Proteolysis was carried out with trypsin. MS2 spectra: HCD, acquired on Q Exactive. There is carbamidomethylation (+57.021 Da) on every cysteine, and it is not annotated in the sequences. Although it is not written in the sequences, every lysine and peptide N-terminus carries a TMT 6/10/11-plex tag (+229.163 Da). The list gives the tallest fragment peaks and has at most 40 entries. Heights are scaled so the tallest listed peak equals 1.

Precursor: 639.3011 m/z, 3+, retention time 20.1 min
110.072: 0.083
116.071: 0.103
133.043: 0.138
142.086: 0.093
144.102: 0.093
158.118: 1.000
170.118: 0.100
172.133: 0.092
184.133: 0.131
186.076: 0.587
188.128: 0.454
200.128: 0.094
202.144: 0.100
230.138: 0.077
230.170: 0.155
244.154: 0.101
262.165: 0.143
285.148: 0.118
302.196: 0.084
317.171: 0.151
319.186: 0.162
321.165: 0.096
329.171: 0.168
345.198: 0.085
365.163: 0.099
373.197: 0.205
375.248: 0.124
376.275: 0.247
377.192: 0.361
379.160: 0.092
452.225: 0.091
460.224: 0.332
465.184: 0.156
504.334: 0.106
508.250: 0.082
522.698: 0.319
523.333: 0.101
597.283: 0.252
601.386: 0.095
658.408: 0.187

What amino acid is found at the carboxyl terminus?
K, that is, lysine.

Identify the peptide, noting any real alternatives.
DDHCGDDVDGPQK
Probability: 99%

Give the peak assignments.
H immonium = 110.072; C(cam) immonium = 133.043; tag ion = 230.170; y2-NH3(2+) = 244.154; b1 = 345.198; y1 = 376.275; b4(2+) = 379.160; b2 = 460.224; b6(2+) = 465.184; y2 = 504.334; b7(2+) = 522.698; b3 = 597.283; y3 = 601.386; y4 = 658.408

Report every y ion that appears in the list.
y1, y2, y3 and y4.

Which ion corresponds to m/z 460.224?
m/z 460.224 is b2: the first 2 residues (DD), charge 1+.

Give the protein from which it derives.
Phospholipid-transporting ATPase IH (Atp11a, P98197), residues 485 to 497; number of other genes with the same peptide: 1.